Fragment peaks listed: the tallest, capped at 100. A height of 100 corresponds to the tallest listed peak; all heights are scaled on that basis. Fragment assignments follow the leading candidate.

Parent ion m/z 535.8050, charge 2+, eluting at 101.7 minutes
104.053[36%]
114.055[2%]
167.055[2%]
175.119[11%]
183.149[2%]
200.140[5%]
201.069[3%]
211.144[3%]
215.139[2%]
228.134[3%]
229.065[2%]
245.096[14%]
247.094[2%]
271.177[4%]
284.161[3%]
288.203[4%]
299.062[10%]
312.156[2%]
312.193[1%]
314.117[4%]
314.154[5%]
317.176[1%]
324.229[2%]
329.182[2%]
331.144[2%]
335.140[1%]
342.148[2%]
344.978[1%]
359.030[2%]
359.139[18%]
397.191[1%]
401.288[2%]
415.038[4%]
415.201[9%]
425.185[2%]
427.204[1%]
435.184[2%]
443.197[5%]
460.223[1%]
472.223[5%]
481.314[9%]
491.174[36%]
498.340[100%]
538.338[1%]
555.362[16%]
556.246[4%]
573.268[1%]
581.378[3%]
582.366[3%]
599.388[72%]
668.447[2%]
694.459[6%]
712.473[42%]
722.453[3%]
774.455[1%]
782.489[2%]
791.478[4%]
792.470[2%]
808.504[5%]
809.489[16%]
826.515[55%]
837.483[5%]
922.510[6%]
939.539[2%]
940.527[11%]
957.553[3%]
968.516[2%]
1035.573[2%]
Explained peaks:
* 175.119 = y1+ +R
* 288.203 = y2+ +L
* 401.288 = y3+ +I
* 498.340 = y4+ +P
* 599.388 = y5+ +T
* 712.473 = y6+ +L
* 826.515 = y7+ +N
* 957.553 = y8+ +M
* 114.055 = b1+ +(ac)-A
* 245.096 = b2+ +M
* 359.139 = b3+ +N
* 472.223 = b4+ +L
* 573.268 = b5+ +T
* 271.177 = y2-NH3+
* 481.314 = y4-NH3+
* 581.378 = y5-H2O+
* 582.366 = y5-NH3+
* 694.459 = y6-H2O+
* 808.504 = y7-H2O+
* 809.489 = y7-NH3+
* 939.539 = y8-H2O+
* 940.527 = y8-NH3+
* 556.246 = b5-NH3+
* 331.144 = a3+
* 183.149 = internal PI-CO
* 200.140 = internal NL-CO
* 211.144 = internal PI
* 215.139 = internal LT
* 228.134 = internal NL
* 312.193 = internal LTP
* 324.229 = internal PIL
* 329.182 = internal NLT
* 460.223 = internal MNLT
* 104.053 = Imm-M
Match: (ac)-AMNLTPILR [confident, 99%]
Molecular formula: C47H83N13O13S | Precursor error: +0.0 ppm | Intensity explained: 76% | Source protein: Uncharacterized protein (g.16366, A0A1B6FJI4) | Position in protein: 2-10

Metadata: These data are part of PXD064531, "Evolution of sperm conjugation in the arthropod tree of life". Experimental condition: organism: Cuerna striata; material: spermatostyles (pooled from several males); extract: SDS-PAGE gel slice, in-gel tryptic digest; fraction: gel slice 4. Proteins were proteolysed with trypsin. Measured on Orbitrap Fusion Lumos.